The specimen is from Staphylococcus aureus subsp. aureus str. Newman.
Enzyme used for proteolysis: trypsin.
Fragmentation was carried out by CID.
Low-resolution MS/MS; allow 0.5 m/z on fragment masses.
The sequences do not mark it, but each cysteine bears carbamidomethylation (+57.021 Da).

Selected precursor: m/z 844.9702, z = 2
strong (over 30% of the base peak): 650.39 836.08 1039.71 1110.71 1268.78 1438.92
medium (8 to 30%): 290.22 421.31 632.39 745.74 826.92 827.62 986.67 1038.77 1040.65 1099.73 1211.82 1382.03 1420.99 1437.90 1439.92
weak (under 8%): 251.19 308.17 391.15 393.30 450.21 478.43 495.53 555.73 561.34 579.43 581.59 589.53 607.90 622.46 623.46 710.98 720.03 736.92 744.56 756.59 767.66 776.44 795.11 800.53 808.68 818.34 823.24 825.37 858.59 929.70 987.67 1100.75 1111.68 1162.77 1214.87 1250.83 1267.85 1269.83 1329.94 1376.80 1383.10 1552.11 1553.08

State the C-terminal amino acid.
Arginine (R)

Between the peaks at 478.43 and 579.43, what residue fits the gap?
The spacing of 101.00 matches threonine (T), whose residue mass is 101.05.

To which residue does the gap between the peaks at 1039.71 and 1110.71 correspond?
Between the peaks lies a gap of 71.00, matching alanine (A), for which the residue mass is 71.04.

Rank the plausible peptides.
HLGIGTAPVSTQTLQR[Label:13C(6)15N(4)] - confident, 99%

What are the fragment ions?
251.19 b2, 290.22 b3-H2O, 308.17 b3, 393.30 a4, 421.31 b4, 478.43 b5, 561.34 b6-H2O, 579.43 b6, 622.46 a7, 632.39 b7-H2O, 650.39 b7, 720.03 y14++, 756.59 y6, 836.08 precursor-H2O++, 1039.71 y9, 1040.65 y9 M+1, 1110.71 y10, 1111.68 y10 M+1, 1162.77 b12, 1211.82 y11, 1250.83 y12-H2O, 1268.78 y12, 1269.83 y12 M+1, 1376.80 b14, 1382.03 y13, 1383.10 y13 M+1, 1438.92 y14, 1439.92 y14 M+1, 1552.11 y15, 1553.08 y15 M+1